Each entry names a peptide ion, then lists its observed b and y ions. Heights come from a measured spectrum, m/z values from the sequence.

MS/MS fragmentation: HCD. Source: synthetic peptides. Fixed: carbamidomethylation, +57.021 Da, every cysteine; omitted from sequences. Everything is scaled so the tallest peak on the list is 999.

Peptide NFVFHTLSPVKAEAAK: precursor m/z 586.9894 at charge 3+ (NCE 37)
147.113 408 y1
218.150 245 y2
262.119 714 b2
289.187 326 y3
309.184 61 y6++
361.187 449 b3
407.245 224 y8++
418.230 245 y4
450.761 143 y9++
489.267 591 y5
507.303 20 y10++
522.269 20 b9++
557.827 102 y11++
617.362 999 y6
626.356 285 y12++
645.314 61 b5
699.891 102 y13++
716.430 143 y7
746.362 82 b6
749.425 61 y14++
813.483 469 y8
859.446 61 b7
900.515 347 y9
946.478 82 b8
1013.599 245 y10
1114.647 347 y11
1251.706 20 y12

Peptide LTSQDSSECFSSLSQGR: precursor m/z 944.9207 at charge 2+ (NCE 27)
175.119 60 y1
215.139 240 b2
232.140 390 y2
302.171 20 b3
360.199 260 y3
430.230 110 b4
447.231 999 y4
545.257 220 b5
560.315 300 y5
632.289 90 b6
647.347 559 y6
719.321 30 b7
734.379 929 y7
794.339 170 y14++
837.855 320 y15++
848.363 60 b8
881.448 599 y8
888.379 120 y16++
1008.394 30 b9
1041.478 939 y9
1155.462 120 b10
1170.521 599 y10
1242.494 20 b11
1257.553 799 y11
1329.526 30 b12
1344.585 849 y12
1442.610 70 b13
1459.612 809 y13
1587.670 120 y14
1674.702 200 y15

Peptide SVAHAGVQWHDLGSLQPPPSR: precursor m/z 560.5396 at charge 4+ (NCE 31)
175.119 30 y1
187.108 30 b2
228.632 90 y4++
277.158 330 y5++
359.204 130 y3
395.204 60 b4
456.257 340 y4
466.241 60 b5
523.262 40 b6
537.267 30 b10++
553.309 999 y5
594.781 190 b11++
622.331 40 b7
651.323 110 b12++
679.834 210 b13++
723.350 350 b14++
750.389 40 b8
779.892 50 b15++
843.921 40 b16++
936.469 30 b9

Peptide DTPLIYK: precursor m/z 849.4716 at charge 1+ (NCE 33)
147.113 170 y1
217.082 50 b2
310.176 569 y2
314.135 440 b3
423.260 350 y3
427.219 999 b4
536.344 40 y4
540.303 300 b5
633.397 569 y5
703.366 50 b6
734.445 120 y6

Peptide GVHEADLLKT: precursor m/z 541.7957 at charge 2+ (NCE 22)
120.066 50 y1
157.097 10 b2
248.160 270 y2
294.156 150 b3
361.245 30 y3
418.219 20 b8++
423.199 80 b4
463.751 829 y8++
474.329 90 y4
482.267 240 b9++
494.236 30 b5
513.285 30 y9++
589.356 30 y5
609.263 150 b6
660.393 90 y6
722.347 260 b7
789.435 190 y7
835.431 999 b8
926.494 70 y8
963.526 30 b9

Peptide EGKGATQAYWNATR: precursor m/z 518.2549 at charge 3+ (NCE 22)
175.119 30 y1
231.127 20 y4++
276.167 80 y2
315.166 10 b3
324.167 260 y5++
336.669 120 b7++
347.204 190 y3
372.188 230 b4
405.698 300 y6++
441.217 50 y7++
443.225 30 b5
453.719 110 b9++
461.247 689 y4
505.246 20 y8++
544.273 30 b6
546.759 80 b10++
603.781 30 b11++
639.299 20 b12++
647.326 999 y5
672.331 90 b7
743.368 300 b8
810.389 310 y6
881.426 160 y7
906.432 130 b9

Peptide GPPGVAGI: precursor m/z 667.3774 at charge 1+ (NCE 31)
155.081 420 b2
189.123 40 y2
252.134 140 b3
309.156 400 b4
408.224 999 b5
479.261 769 b6
513.303 360 y6
536.283 220 b7
610.356 190 y7

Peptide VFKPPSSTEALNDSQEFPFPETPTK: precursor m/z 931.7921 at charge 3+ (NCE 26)
147.113 20 y1
247.144 40 b2
248.160 10 y2
336.682 20 y6++
345.213 180 y3
375.239 40 b3
446.261 100 y4
458.742 130 y8++
487.253 30 b9++
522.772 30 b10++
532.277 100 y9++
575.304 20 y5
636.335 20 b12++
672.356 509 y6
693.849 30 b13++
737.365 30 b14++
743.409 10 b7
801.394 30 b15++
819.425 70 y7
865.915 110 b16++
875.420 10 y15++
916.477 999 y8
939.449 60 b17++
973.499 40 b9
987.976 20 b18++
1044.536 80 b10
1061.510 20 b19++
1063.546 320 y9
1157.620 70 b11
1174.558 50 b21++
1192.589 180 y10
1210.069 120 y22++
1271.663 40 b12
1274.116 20 y23++
1320.647 50 y11
1386.690 60 b13
1407.679 30 y12
1473.722 30 b14
1522.706 50 y13
1601.781 10 b15
1636.749 30 y14
1730.823 30 b16
1877.892 40 b17

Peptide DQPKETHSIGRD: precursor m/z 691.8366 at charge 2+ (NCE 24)
244.093 90 b2
347.167 30 y3
460.251 10 y4
521.767 20 y9++
547.283 40 y5
570.294 999 y10++
598.283 40 b5
625.318 230 b11++
634.323 400 y11++
684.342 50 y6
699.331 20 b6
785.390 70 y7
836.390 20 b7
914.433 80 y8
1036.506 10 b9
1042.528 20 y9
1139.580 120 y10

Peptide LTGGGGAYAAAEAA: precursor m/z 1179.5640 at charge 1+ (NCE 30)
290.135 76 y3
514.262 500 b7
677.325 195 b8
748.362 999 b9
819.400 901 b10
890.437 489 b11
1019.479 271 b12
1090.516 141 b13

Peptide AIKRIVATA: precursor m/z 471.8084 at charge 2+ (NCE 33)
185.128 220 b2
191.103 859 y2
235.166 20 b4++
262.140 70 y3
291.708 30 b5++
313.223 180 b3
341.242 90 b6++
376.761 130 b7++
379.748 100 y7++
427.285 210 b8++
436.290 180 y8++
469.325 280 b4
582.409 210 b5
630.393 270 y6
681.477 689 b6
752.514 889 b7
758.488 999 y7
853.562 80 b8
871.572 90 y8